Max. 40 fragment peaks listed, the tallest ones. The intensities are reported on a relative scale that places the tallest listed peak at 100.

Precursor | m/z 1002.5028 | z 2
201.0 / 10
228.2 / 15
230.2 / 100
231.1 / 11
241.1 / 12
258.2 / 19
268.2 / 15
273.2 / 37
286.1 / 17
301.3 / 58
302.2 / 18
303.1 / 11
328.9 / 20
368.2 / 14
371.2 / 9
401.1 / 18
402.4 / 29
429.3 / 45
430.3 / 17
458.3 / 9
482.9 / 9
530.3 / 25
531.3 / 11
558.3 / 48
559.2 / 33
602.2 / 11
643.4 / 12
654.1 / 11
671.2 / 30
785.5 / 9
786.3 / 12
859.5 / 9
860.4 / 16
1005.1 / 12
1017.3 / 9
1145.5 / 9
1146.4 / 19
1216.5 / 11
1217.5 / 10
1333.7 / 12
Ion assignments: 273.2 = a1, 286.1 = y2-NH3, 301.3 = b1, 402.4 = y3, 429.3 = b2, 430.3 = b2 iso1, 530.3 = a3, 558.3 = b3, 602.2 = y5, 643.4 = a4, 671.2 = b4, 785.5 = b5, 859.5 = y7, 1145.5 = b9, 1216.5 = b10, 1217.5 = b10 iso1, 1333.7 = y12
Top candidate: (+229.16)-AQEINSGSEAWAEVQR
Certainty: 99%
Modifications: a TMT 6/10/11-plex tag on the N-terminus | Elemental formula: C82[13C]4H135N24[15N]O30 | Calculated mass: 2002.9911 Da | Error: -0.0 ppm | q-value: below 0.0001 | Source protein: Aminopeptidase NAALADL1 (Naaladl1, Q7M758) | Taxon: Mus musculus | Order not fixed by the main ion series: S6-E9, A12-E13, V14-R16

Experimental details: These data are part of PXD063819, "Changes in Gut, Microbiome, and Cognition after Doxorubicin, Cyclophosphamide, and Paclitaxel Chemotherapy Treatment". The sample derives from Mus musculus. The sample was digested using trypsin. Measurements were performed with Orbitrap Eclipse as the instrument. Fragment m/z values are accurate only to about 0.5.